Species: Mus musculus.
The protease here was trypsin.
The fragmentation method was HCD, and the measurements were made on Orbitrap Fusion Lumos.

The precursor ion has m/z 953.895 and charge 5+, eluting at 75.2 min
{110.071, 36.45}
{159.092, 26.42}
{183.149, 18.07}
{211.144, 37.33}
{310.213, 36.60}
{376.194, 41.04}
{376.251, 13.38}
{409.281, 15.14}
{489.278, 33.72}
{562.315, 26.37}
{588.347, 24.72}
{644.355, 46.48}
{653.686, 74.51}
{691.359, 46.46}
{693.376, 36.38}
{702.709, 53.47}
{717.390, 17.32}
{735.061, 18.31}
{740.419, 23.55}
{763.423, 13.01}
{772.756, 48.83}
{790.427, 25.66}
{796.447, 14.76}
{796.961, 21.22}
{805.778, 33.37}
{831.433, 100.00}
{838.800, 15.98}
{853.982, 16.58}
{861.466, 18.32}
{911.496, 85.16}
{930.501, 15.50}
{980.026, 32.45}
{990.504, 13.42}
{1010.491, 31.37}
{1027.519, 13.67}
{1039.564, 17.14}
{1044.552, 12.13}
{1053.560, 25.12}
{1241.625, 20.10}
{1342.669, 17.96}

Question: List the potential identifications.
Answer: [TMTpro]-AADEVAEGK[TMTpro]LNDHFPLVVWQTGSGTQTNM[Oxidation]NVNEVISNR
How sure: 0.98

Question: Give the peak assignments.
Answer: 376.194 = y3 | 489.278 = y4 | 588.347 = y5 | 717.390 = y6 | 831.433 = y7 | 930.501 = y8 | 1044.552 = y9 | 376.251 = b1 | 562.315 = b3 | 691.359 = b4 | 790.427 = b5 | 861.466 = b6 | 990.504 = b7 | 740.419 = b9^2+ | 796.961 = b10^2+ | 853.982 = b11^2+ | 911.496 = b12^2+ | 980.026 = b13^2+ | 653.686 = b13^3+ | 1053.560 = b14^2+ | 702.709 = b14^3+ | 735.061 = b15^3+ | 772.756 = b16^3+ | 805.778 = b17^3+ | 838.800 = b18^3+ | 1027.519 = y9-NH3 | 1241.625 = y11-CH4SO | 1342.669 = y12-CH4SO | 183.149 = int. PL-CO | 211.144 = int. PL | 310.213 = int. PLV | 409.281 = int. PLVV | 110.071 = imm. H | 159.092 = imm. W